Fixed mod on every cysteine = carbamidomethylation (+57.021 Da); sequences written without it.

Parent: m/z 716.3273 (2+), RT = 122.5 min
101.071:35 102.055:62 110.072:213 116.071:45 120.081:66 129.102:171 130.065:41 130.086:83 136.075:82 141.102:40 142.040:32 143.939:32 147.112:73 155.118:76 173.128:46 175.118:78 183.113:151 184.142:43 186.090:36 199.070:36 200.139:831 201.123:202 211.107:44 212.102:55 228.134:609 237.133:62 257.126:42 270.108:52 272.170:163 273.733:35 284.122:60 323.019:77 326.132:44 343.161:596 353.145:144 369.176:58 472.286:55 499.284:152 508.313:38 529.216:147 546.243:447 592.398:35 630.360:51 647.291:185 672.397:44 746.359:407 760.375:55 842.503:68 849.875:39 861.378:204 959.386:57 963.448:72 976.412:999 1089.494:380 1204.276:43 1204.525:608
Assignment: NIDIN(+0.98)DVTPNCR - 0.90
Mods: deamidation on N5; Formula: C57H94N18O23S; Calculated mass: 1430.6460 Da; Backbone bonds with an ion: 8 of 11; Source protein: 26S proteasome regulatory subunit 8 (PSMC5, P62195); Protein positions: 102-113; Organism: Homo sapiens; Residues whose order the peaks leave open: N1-I2, P9-C11
Peaks accounted for: y_8 976.412, a_2 200.139, b_2 228.134, y_10 1204.525, b_3 343.161, y_4 546.243, y_6 746.359, y_9 1089.494, y_7 861.378, internal VT 201.123, y_5 647.291, internal VT-H2O 183.113, y_4-NH3 529.216, y_1 175.118, y_8-NH3 959.386, internal PN 212.102, internal VT-CO 173.128, b_3-NH3 326.132, b_2-NH3 211.107

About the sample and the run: The sample comes from Homo sapiens. Experimental condition: fraction: 06. The proteins had been digested by trypsin. Fragmentation technique: HCD.